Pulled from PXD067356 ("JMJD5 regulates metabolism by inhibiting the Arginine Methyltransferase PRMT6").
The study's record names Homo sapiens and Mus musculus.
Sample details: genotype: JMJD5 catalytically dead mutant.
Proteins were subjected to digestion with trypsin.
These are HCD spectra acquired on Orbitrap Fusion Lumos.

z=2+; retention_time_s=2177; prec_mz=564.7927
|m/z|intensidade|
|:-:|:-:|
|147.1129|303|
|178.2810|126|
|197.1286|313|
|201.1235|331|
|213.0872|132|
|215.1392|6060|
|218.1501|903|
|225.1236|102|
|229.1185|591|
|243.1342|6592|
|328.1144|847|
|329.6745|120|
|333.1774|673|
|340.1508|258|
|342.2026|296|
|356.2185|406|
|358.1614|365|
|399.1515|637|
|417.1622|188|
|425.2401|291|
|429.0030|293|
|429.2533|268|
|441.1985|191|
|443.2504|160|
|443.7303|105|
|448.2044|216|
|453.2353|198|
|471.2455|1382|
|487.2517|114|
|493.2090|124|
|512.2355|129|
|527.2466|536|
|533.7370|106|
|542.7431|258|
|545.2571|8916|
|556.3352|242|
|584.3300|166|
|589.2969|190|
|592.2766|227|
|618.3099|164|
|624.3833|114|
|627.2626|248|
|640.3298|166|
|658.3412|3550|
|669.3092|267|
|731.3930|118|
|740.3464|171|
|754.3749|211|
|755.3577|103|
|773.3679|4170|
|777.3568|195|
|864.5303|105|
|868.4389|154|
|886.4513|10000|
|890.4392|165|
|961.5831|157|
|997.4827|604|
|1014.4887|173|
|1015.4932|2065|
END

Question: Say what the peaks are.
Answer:
147.1129 → y1
201.1235 → y2-NH3
213.0872 → PD internal
215.1392 → a2
218.1501 → y2
225.1236 → b2-H2O
229.1185 → LD internal
243.1342 → b2
328.1144 → PDD internal
329.6745 → y6 2+
333.1774 → y3
340.1508 → ELD-H2O internal
342.2026 → LDI internal
356.2185 → b3
358.1614 → ELD internal
399.1515 → PDDA internal
441.1985 → DIPD internal
443.2504 → a4
443.7303 → y8 2+
448.2044 → y4
453.2353 → b4-H2O
471.2455 → b4
527.2466 → y5-H2O
545.2571 → y5
556.3352 → a5
584.3300 → b5
640.3298 → y6-H2O
658.3412 → y6
755.3577 → y7-H2O
773.3679 → y7
868.4389 → y8-H2O
886.4513 → y8
997.4827 → y9-H2O
1015.4932 → y9

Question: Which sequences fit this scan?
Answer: LELDIPDDAK (prob. 99%)

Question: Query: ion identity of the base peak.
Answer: m/z 886.4513 = y8; the last 8 residues (LDIPDDAK), charge 1+.

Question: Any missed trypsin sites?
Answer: No, none.